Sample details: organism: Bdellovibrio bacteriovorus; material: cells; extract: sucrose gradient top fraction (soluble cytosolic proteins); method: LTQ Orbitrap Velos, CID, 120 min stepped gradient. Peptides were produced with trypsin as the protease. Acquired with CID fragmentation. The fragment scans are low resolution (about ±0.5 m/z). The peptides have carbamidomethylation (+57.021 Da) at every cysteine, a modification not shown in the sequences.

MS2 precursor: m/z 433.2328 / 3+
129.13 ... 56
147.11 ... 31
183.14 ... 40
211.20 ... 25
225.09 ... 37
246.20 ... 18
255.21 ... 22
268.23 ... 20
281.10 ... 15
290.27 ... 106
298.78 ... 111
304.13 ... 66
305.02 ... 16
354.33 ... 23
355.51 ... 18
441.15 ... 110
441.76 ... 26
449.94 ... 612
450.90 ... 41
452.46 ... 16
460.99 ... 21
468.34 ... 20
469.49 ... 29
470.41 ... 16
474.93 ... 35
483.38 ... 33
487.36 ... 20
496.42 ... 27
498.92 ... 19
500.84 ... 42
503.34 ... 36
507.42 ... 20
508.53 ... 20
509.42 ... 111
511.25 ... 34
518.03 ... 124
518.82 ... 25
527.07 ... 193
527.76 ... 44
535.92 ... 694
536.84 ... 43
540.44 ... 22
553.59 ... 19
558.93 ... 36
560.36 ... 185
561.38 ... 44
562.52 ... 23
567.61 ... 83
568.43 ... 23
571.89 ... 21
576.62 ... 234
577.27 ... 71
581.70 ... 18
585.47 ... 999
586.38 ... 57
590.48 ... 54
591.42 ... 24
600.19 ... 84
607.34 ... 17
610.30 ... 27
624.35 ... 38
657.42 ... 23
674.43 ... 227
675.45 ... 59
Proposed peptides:
* KVGDSHNGGISVK [very high, 99%]
Molecular formula: C54H92N18O19
Theoretical neutral mass: 1296.6786 Da
Mass error: -1.6 ppm
Protein's organism: Bdellovibrio bacteriovorus
Assignments: y1 +K = 147.11; y5 = 503.34; y6 +G = 560.36; y7 +N = 674.43; y9++ +SH = 449.94; y10++ +D = 507.42; y11++ +G = 535.92; y12++ +V = 585.47; b6 = 624.35; b11-H2O++ = 518.03; y9-H2O++ or y9-NH3++ = 441.15; b11++ or y11-H2O++ = 527.07; b12++ or y12-H2O++ = 576.62; y6 isotope = 561.38; y7 isotope = 675.45